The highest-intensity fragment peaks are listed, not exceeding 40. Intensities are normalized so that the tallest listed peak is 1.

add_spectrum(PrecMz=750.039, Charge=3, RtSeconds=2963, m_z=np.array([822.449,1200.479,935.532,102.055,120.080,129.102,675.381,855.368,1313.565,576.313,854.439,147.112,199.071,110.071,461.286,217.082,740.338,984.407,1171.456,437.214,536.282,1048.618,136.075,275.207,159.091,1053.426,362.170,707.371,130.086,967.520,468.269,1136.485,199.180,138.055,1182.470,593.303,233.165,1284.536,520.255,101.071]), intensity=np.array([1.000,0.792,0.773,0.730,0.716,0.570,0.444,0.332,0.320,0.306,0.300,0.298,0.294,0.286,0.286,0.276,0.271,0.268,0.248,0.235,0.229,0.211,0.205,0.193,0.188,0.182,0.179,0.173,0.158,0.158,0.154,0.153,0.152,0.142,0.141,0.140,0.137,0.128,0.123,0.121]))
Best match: (fo)-AVTHVGM(ox)DESEIIFVDWKK
Match probability: 60%
Also possible: AVT(fo)HVGM(ox)DESEIIFVDWKK - 20%; other - 20%
Too few site-determining ions to place the modification firmly.
Assigned peaks for the leading candidate:
102.055 → imm. E
110.071 → imm. H
120.080 → imm. F
129.102 → y1-H2O+
130.086 → y1-NH3+
147.112 → y1+
159.091 → imm. W
199.071 → internal ES-H2O
217.082 → internal ES
275.207 → y2+
362.170 → internal FVD
437.214 → b4+
461.286 → y3+
468.269 → y7++
536.282 → b5+
576.313 → y4+
593.303 → b6+
675.381 → y5+
740.338 → b7+
822.449 → y6+
855.368 → b8+
935.532 → y7+
984.407 → b9+
1048.618 → y8+
1053.426 → b10-H2O+
1136.485 → b11-CH4SO+
1182.470 → b11-H2O+
1200.479 → b11+
1313.565 → b12+

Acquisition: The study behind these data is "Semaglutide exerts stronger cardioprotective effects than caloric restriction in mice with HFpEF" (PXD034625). The analysed material came from Mus musculus. Conditions of this sample: material: blood plasma. Proteins were digested with trypsin. Method used for fragmentation: HCD.